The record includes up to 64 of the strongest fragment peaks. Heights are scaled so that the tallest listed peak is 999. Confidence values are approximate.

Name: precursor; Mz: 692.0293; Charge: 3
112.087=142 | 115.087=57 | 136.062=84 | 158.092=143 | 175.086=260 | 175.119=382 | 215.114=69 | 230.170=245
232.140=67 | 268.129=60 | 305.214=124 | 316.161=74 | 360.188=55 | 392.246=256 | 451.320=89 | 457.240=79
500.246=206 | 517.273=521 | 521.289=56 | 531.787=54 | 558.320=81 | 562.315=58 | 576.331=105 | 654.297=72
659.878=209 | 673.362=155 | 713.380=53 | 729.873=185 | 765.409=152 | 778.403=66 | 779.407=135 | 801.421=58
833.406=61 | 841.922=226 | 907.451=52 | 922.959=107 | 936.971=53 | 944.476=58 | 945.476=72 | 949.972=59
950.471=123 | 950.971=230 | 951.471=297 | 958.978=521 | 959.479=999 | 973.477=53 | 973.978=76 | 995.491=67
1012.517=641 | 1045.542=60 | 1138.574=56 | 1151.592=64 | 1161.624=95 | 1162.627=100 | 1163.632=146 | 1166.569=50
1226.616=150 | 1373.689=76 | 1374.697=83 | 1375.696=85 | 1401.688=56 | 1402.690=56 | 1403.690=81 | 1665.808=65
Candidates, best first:
#1 [+304.2071]-SPSW[+15.9949]QRPNQGVPSTGR 90%
Formula: C82[13C]7H141N27[15N]2O28 | Calculated monoisotopic mass: 2073.0676 Da | Intensity explained: 43% | Species: Homo sapiens | Precursor neutral mass: 2073.066 Da
Peaks accounted for:
175.119,y1
232.140,y2
517.273,y5
673.362,y7
801.421,y8
1012.517,y10
841.922,y15++
392.246,b1
576.331,b3
778.403,b4
531.787,b6++
729.873,b10++
779.407,b11++
158.092,y1-NH3
215.114,y2-NH3
316.161,y3-NH3
500.246,y5-NH3
995.491,y10-NH3
1151.592,y11-NH3
1665.808,y15-NH3
833.406,y15-NH3++
558.320,b3-H2O
1045.542,b6-NH3
112.087,imm(R-NH3)
305.214,tag ion

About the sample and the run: Sample source (organism): Homo sapiens. Digested with trypsin. Note that the data were acquired on Orbitrap Exploris 480 with HCD fragmentation.